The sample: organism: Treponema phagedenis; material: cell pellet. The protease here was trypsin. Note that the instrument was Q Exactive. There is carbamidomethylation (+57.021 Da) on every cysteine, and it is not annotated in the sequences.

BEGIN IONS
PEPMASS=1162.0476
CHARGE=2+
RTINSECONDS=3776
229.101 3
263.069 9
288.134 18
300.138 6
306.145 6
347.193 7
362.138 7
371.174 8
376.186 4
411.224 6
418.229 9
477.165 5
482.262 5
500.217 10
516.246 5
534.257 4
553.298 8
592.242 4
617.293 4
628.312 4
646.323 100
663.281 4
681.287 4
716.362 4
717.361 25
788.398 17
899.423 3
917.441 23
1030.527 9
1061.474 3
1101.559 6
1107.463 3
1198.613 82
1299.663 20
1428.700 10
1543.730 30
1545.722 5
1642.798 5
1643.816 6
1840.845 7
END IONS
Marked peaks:
229.101 internal-PM
263.069 internal-DM[+15.9949]
288.134 b3-H2O
300.138 internal-APM
306.145 b3
347.193 y3
362.138 internal-DM[+15.9949]V
371.174 internal-AAPM
376.186 internal-FID
411.224 internal-PAIE
418.229 y4
477.165 internal-DM[+15.9949]VD
482.262 internal-PAIEA
500.217 internal-PMAAE
516.246 b5-H2O
534.257 b5
553.298 internal-PAIEAA
617.293 b6-CH4SO
628.312 y6-H2O
646.323 y6
663.281 b6-H2O
681.287 b6
716.362 b7-CH4SO
717.361 y7
788.398 y8
899.423 y9-H2O
917.441 y9
1030.527 y10
1061.474 b10-CH4SO
1101.559 y11
1107.463 b10-H2O
1198.613 y12
1299.663 y13
1428.700 y14
1543.730 y15
1642.798 y16
Peptide: ASFIDM[+15.9949]VDETPAIEAAPMAAEK, probability 0.99
Modifications: oxidation on M6
Chemical formula: C100H159N23O36S2
Precursor error: +2.0 ppm
Matched intensity: 96%
Bond coverage: 15 of 21
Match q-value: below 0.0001
Precursor neutral mass: 2322.081 Da
Stretches of unproven order: A1-F3, I4-D5, P17-M18, A20-K22